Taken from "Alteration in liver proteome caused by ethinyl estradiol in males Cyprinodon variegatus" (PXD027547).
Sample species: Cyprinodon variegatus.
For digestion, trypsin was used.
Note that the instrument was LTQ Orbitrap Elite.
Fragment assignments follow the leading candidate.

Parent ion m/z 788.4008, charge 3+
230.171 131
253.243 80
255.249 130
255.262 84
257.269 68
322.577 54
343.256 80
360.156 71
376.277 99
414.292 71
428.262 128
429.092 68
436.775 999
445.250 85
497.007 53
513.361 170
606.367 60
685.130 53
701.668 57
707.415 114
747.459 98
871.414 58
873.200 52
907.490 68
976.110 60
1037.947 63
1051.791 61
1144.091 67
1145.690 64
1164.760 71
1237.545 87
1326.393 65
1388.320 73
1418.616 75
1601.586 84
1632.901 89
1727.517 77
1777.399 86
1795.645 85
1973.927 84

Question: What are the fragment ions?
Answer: whole tag = 230.17 | b1 = 343.26 | y1 = 376.28 | b2 = 414.29 | b3 = 513.36 | y3 = 606.37 | y4 = 707.42 | b5 = 747.46 | b6 = 907.49

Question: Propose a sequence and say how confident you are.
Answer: (tmt)-IAVFSC(cam)PFDC(cam)MVTETK(tmt), probability 99%

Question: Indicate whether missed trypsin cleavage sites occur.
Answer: No missed cleavages.

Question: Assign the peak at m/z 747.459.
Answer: Peak m/z 747.459 -> b5: the first 5 residues (IAVFS), charge 1+.

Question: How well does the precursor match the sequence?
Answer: Computed m/z 788.3998, giving +1.2 ppm error.